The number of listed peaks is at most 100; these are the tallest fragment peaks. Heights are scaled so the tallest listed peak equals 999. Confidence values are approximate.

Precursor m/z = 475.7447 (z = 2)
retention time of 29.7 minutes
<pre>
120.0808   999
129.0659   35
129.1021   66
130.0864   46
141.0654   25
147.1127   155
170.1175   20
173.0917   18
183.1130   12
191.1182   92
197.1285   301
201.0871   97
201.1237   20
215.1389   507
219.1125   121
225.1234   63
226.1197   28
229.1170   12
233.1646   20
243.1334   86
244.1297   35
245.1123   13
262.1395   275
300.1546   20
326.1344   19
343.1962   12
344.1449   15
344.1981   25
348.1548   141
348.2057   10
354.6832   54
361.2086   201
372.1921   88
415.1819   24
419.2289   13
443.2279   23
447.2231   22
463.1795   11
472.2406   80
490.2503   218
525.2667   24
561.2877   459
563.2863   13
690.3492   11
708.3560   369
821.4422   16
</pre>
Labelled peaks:
- y1+, 147.1127
- y2+, 262.1395
- y3+, 361.2086
- y4+, 490.2503
- y5+, 561.2877
- y6+, 708.3560
- y6++, 354.6832
- y7+, 821.4422
- b2+, 243.1334
- y1-H2O+, 129.1021
- y1-NH3+, 130.0864
- y2-H2O+, 244.1297
- y2-NH3+, 245.1123
- y3-H2O+, 343.1962
- y4-H2O+, 472.2406
- y6-H2O+, 690.3492
- b2-H2O+, 225.1234
- b3-H2O+, 372.1921
- b4-H2O+, 443.2279
- a2+, 215.1389
- int AE-CO, 173.0917
- int FA-CO, 191.1182
- int AE, 201.0871
- int EV-CO, 201.1237
- int FA, 219.1125
- int EV, 229.1170
- int AEV, 300.1546
- int EVD-H2O, 326.1344
- int EVD, 344.1449
- int FAE, 348.1548
- int AEVD, 415.1819
- int FAEV, 447.2231
- imm(F), 120.0808
Possible sequences:
1) ELFAEVDK (99%)
Error: -0.9 ppm | Backbone bonds with an ion: 7 of 7 | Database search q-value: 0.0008 | Protein match: Phosphoenolpyruvate-dependent phosphotransferase system (ptsP, P37177) | Residues: 257-264 | Organism: Escherichia coli

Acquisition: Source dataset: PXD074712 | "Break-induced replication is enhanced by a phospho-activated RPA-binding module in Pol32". Organisms in this study: Escherichia coli and Saccharomyces cerevisiae. Conditions of this sample: material: recombinant Trx-Pol32 RBM (aa 248-264) fusion protein expressed in E. coli; treatment: in vitro kinase reaction with TAP-tagged Cka2. The proteins had been digested by trypsin. Spectra from Orbitrap Exploris 480, fragmentation method HCD.